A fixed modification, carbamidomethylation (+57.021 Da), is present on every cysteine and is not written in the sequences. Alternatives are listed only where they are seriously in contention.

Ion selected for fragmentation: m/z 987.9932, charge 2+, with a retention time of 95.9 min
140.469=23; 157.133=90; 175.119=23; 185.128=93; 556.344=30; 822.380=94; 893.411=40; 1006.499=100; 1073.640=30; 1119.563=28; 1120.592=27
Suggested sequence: AIEAGDADLILAGGVESMSR (90%)
Bond coverage: 5 of 19 | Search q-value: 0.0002 | Measured neutral mass: 1973.972 Da
Explained peaks: {"157.133": "a2", "175.119": "y1", "185.128": "b2", "822.380": "y8", "893.411": "y9", "1006.499": "y10"}

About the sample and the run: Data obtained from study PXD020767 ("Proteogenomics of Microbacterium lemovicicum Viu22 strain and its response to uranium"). The sample was prepared from Microbacterium sp. LEw-1055. Sample details: strain: Viu22. Proteolytic enzyme: trypsin. For these measurements the instrument was Q Exactive HF.